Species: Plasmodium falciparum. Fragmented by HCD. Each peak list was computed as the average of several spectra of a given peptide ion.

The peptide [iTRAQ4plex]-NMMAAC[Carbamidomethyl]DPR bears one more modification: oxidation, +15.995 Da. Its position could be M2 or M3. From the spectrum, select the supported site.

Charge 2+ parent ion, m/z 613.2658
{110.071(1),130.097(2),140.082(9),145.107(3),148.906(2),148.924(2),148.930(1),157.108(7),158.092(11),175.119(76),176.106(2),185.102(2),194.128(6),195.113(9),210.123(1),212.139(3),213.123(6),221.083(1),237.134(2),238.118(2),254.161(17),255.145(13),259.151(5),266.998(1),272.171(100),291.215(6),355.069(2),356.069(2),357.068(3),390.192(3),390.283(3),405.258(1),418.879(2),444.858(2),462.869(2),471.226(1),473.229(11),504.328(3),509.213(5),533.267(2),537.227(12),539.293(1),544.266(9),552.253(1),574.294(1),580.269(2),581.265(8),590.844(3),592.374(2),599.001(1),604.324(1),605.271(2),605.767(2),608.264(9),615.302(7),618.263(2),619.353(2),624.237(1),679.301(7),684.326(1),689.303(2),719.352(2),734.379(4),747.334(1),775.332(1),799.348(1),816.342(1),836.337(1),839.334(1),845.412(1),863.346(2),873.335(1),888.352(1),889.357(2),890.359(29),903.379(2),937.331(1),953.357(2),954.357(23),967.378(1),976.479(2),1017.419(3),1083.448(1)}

The assignment to M3 agrees with b2 at 390.192 and y7 at 836.337, while the assignment to M2 does not. The residue carrying it is M3: [iTRAQ4plex]-NMM[Oxidation]AAC[Carbamidomethyl]DPR.

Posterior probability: 0.99
Annotation: y2 = 272.17, y1 = 175.12, b7-CH4SO = 890.36, b7 = 954.36, y2-H2O = 254.16, y2-NH3 = 255.15, b3 = 537.23, y1-NH3 = 158.09, b3-CH4SO = 473.23, b4-CH4SO = 544.27, b4 = 608.26, prec-CH4SO 2+ = 581.27, b5-CH4SO = 615.30, b5 = 679.30, y1-H2O = 157.11, b1 = 259.15, whole tag = 145.11, b2 = 390.19, a4 = 580.27, y8-CH4SO = 903.38, y5 = 618.26, y6 = 689.30, y8 = 967.38, b7-NH3 = 937.33, y7 = 836.34, b6 = 839.33, b6-CH4SO = 775.33